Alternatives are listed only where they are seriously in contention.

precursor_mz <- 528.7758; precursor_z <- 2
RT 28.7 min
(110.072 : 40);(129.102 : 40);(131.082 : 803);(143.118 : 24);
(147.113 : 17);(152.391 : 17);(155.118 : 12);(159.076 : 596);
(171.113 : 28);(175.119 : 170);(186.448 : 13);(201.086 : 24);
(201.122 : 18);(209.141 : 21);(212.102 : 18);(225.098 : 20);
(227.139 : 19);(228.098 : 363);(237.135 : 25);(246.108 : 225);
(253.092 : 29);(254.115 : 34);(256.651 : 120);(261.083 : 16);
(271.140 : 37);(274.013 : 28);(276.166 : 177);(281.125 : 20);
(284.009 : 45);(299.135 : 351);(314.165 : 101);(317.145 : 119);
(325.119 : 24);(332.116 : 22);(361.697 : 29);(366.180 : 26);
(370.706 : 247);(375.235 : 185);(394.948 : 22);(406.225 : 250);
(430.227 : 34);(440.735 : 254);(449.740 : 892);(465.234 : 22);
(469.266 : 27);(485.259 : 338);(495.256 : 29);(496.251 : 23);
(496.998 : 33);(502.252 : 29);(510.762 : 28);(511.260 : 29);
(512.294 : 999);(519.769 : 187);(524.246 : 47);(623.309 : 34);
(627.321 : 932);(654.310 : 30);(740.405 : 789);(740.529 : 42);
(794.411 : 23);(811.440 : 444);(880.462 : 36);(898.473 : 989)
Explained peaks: y1 175.119, y2 276.166, y3 375.235, y4 512.294, y5 627.321, y5(2+) 314.165, y6 740.405, y6(2+) 370.706, y7 811.440, y7(2+) 406.225, y8 898.473, y8(2+) 449.740, y9(2+) 485.259, b2 159.076, b3 246.108, b4 317.145, b5 430.227, y6-H2O(2+) 361.697, y7-NH3 794.411, y8-H2O 880.462, y8-H2O(2+) 440.735, b3-H2O 228.098, b4-H2O 299.135, a2 131.082, precursor-H2O(2+) 519.769, internal VT 201.122, internal HV-CO 209.141, internal DH-CO 225.098, internal HV 237.135, internal DH 253.092, internal LDH 366.180, H immonium 110.072
Interpretation: SASALDHVTR, probability 0.99
Mods: none | Molecular formula: C43H73N15O16 | Error: +1.0 ppm | Protein match: Exocyst complex component 3-like protein 2 (EXOC3L2, Q2M3D2) | Measured neutral mass: 1055.537 Da

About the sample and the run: The sample was taken from Homo sapiens. The spectra were recorded with HCD fragmentation.